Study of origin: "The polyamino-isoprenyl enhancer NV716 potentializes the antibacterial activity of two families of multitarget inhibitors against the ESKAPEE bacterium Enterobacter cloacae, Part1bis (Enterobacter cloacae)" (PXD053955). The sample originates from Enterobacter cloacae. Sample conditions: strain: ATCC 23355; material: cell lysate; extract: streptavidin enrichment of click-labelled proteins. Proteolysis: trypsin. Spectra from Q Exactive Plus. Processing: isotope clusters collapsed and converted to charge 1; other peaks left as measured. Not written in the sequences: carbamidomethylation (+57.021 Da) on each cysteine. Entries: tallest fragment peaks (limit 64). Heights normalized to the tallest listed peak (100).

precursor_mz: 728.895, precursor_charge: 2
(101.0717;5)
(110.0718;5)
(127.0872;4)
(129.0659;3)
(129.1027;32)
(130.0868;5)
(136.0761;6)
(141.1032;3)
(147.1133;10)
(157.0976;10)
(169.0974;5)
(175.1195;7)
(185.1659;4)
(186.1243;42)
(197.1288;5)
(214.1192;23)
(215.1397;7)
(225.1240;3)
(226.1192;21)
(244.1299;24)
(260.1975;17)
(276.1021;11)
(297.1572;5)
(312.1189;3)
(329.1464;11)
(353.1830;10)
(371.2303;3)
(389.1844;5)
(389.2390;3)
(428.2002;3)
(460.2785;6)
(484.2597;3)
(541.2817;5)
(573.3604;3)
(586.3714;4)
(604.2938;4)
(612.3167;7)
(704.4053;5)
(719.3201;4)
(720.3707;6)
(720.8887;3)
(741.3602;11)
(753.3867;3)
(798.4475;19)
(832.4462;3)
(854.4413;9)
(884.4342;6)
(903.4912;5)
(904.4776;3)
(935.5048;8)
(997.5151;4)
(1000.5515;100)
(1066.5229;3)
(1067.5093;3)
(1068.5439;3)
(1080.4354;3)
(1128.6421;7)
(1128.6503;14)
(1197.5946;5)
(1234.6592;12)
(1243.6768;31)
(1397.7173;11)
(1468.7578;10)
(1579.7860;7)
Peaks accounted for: y9 (1000.55), a2 (186.12), y1-H2O (129.10), y11 (1243.68), internal-DK (244.13), b2 (214.12), y2 (260.20), b3 (329.15), y1 (147.11), y10 (1128.64), internal-PAQMLA (612.32), y4 (460.28), b8 (884.43), internal-PAQML (541.28), b11 (1197.59), y8 (903.49), y1-NH3 (130.09), internal-PA (169.10), imm. Q (101.07), y6 (704.41), internal-PAQ (297.16), b9 (997.52), y5 (573.36), internal-PAQM (428.20), b3-NH3 (312.12), internal-PA-CO (141.10), y3 (389.24), b7 (753.39), y3-H2O (371.23), b10 (1068.54)
Best hit: NVDKPAQMLAELK 99%
Calculated mass: 1455.7755 Da
Matched intensity: 62%
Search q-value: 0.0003
Protein: Tryptophan synthase alpha chain (trpA, A0A7H8UG45)
Species: Enterobacter cloacae
Precursor neutral mass: 1455.775 Da
Order not shown by the fragments: N1-V2, A6-Q7